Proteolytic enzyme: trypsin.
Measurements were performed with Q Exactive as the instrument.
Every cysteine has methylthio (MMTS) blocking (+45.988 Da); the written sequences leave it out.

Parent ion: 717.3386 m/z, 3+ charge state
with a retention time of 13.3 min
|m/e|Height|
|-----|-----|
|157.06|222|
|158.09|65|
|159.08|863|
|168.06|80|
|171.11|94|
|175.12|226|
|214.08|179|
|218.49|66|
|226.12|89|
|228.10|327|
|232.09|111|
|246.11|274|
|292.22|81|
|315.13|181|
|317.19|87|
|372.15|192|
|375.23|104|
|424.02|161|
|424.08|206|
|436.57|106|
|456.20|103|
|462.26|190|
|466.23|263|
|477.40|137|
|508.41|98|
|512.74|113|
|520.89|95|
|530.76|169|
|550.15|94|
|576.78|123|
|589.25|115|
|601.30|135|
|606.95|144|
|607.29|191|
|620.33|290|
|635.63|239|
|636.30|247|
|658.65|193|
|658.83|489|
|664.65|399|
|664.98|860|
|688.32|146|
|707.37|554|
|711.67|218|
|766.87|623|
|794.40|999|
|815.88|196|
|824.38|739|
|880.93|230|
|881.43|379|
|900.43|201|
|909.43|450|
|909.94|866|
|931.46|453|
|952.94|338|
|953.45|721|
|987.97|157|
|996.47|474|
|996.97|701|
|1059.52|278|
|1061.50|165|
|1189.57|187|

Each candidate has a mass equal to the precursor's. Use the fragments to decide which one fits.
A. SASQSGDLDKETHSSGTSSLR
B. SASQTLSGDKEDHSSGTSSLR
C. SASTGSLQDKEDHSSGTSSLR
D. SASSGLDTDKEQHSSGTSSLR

D, which is SASSGLDTDKEQHSSGTSSLR. b and y ions matched: 12 for A, 12 for B, 12 for C and 18 for D.

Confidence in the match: confident, 99%
Assignments: 794.40 [y8], 909.94 [y17++ isotope], 159.08 [b2], 664.98 [y19+++ isotope], 824.38 [y15++], 953.45 [y18++ isotope], 996.97 [y19++ isotope], 766.87 [y14++], 707.37 [y7], 658.83 [y12++], 996.47 [y19++], 931.46 [y9], 909.43 [y17++], 664.65 [y19+++], 881.43 [y16++ isotope], 952.94 [y18++], 228.10 [b3-H2O], 620.33 [y6], 1059.52 [y10], 246.11 [b3], 466.23 [y9++], 635.63 [y18+++], 880.93 [y16++], 175.12 [y1], 711.67 [precursor-NH3+++], 900.43 [y17-H2O++], 815.88 [y15-NH3++], 372.15 [b5-H2O], 462.26 [y4], 315.13 [b4-H2O], 214.08 [int SSG-H2O], 688.32 [y20+++], 232.09 [int SSG], 375.23 [y3], 171.11 [int GL], 158.09 [y1-NH3]